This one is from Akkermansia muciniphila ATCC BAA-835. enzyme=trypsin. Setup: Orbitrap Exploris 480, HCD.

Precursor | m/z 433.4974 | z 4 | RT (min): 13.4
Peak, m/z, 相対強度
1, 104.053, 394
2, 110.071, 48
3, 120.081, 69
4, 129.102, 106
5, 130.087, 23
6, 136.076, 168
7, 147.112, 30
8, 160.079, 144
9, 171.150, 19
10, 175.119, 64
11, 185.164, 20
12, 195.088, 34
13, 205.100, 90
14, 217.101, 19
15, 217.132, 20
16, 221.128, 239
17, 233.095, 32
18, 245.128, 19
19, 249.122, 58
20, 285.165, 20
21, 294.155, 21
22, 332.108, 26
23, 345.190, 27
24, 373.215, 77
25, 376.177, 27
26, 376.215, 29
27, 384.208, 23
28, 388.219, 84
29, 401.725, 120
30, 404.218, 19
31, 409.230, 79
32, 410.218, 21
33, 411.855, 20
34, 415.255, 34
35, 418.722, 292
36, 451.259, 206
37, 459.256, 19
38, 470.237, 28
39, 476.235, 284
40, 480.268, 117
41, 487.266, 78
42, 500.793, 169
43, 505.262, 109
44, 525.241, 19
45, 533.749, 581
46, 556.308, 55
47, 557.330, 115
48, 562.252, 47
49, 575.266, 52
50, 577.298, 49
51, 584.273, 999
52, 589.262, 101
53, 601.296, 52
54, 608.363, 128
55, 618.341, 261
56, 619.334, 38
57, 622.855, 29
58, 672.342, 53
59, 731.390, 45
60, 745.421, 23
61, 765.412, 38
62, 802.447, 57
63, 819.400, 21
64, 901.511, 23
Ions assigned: 175.119 y1, 409.230 y3, 480.268 y4, 608.363 y5, 745.421 y6, 373.215 y6++, 802.447 y7, 401.725 y7++, 901.511 y8, 451.259 y8++, 500.793 y9++, 557.330 y10++, 622.855 y11++, 487.266 b4, 731.390 b6, 470.237 b4-NH3, 294.155 int VGH, 104.053 immonium M, 110.071 immonium H, 120.081 immonium F
Candidate peptides:
#1 NKPFMLVVGHKAPHR (firm)
Modified residues: none
Chemical formula: C79H127N25O17S
Mass error: +2.4 ppm
Share of listed intensity explained: 30%
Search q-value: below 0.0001
From protein: Sulfatase (Amuc_1033, B2UQX4)
Residues: 208-222
Species: Akkermansia muciniphila
Observed mass: 1729.960 Da
Order not fixed by the main ion series: N1-F4, P13-H14
Looks chimeric with: KYADVYPAPGSK (3+, m/z 432.56): 147.112 y1, 388.219 y4, 459.256 y5, 556.308 y6, 577.298 b5